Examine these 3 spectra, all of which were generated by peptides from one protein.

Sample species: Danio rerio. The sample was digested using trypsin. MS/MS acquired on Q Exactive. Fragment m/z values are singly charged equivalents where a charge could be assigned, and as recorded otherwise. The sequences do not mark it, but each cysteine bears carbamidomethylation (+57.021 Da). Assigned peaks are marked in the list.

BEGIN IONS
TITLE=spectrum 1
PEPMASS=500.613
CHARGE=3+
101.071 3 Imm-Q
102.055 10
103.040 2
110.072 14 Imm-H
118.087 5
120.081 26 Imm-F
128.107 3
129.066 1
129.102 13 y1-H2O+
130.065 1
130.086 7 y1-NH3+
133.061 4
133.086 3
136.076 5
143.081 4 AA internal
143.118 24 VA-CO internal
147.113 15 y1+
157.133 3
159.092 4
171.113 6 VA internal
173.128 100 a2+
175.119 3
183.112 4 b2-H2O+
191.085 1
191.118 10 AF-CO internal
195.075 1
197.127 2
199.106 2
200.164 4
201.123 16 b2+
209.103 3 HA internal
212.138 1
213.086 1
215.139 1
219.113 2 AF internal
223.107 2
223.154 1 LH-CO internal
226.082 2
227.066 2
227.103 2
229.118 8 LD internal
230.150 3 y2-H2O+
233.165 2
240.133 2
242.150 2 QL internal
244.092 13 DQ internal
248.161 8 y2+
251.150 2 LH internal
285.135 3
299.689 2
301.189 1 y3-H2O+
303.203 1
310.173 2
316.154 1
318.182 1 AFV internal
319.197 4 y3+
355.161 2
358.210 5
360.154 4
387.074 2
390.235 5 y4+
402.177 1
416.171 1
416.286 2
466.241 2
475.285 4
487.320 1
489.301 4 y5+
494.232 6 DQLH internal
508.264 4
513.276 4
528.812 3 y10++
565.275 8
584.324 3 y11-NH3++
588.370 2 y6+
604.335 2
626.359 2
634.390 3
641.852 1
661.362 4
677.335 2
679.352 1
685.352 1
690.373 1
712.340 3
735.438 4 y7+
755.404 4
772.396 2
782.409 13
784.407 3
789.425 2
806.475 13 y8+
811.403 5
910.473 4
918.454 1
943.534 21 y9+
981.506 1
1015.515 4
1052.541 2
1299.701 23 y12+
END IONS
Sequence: SLDQLHAFVVAATK (confidence 99%)

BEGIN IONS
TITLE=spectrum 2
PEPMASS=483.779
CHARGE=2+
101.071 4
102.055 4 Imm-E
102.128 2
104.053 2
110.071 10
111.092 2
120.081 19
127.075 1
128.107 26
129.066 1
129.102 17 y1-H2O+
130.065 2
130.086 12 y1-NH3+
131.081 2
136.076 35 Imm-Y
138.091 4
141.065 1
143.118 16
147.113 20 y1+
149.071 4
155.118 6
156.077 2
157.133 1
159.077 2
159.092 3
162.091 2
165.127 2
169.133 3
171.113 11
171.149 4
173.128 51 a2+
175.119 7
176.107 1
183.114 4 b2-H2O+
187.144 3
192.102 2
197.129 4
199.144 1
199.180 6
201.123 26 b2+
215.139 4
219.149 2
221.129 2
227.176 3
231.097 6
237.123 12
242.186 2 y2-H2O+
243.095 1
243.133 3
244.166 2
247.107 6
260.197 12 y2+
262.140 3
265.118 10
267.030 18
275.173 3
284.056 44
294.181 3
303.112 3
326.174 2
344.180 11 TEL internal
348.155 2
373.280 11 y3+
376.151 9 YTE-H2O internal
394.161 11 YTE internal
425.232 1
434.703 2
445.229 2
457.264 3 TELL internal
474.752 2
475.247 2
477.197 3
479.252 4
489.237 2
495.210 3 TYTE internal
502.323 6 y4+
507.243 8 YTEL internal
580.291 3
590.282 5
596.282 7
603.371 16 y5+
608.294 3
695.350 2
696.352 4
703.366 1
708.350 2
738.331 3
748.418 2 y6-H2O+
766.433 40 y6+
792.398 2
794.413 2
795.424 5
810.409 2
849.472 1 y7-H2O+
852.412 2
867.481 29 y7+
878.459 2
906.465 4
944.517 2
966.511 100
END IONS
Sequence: VTYTELLK (confidence 99%)

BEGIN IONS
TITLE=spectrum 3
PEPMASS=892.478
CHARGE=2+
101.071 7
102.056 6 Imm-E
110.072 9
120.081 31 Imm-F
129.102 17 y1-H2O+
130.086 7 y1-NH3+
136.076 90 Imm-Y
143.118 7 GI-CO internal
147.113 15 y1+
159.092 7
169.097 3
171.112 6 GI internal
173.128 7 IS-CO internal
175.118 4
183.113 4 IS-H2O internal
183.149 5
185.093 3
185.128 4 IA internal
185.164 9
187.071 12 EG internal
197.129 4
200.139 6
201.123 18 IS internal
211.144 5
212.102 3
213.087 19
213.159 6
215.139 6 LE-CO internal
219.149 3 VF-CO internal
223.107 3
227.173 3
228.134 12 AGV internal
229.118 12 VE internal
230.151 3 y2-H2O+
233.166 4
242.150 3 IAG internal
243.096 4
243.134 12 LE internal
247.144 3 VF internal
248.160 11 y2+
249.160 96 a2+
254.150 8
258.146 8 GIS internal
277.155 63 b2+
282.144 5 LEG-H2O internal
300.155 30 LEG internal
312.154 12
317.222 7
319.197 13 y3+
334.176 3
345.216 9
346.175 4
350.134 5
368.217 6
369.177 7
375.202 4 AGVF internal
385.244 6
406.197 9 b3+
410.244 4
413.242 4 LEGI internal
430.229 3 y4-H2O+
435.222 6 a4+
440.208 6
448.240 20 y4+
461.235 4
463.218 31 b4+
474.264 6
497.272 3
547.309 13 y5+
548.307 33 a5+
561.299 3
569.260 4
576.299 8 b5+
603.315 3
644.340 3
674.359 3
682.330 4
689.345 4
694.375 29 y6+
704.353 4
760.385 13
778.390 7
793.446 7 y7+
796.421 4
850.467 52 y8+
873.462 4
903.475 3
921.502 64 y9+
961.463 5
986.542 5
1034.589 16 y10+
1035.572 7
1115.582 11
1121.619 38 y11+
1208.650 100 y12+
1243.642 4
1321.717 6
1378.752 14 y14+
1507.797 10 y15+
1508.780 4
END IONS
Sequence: YLEGISSIAGVFVEATK (confidence 99%)

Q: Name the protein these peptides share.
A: Plectin (pleca, A0A8M9P1W1).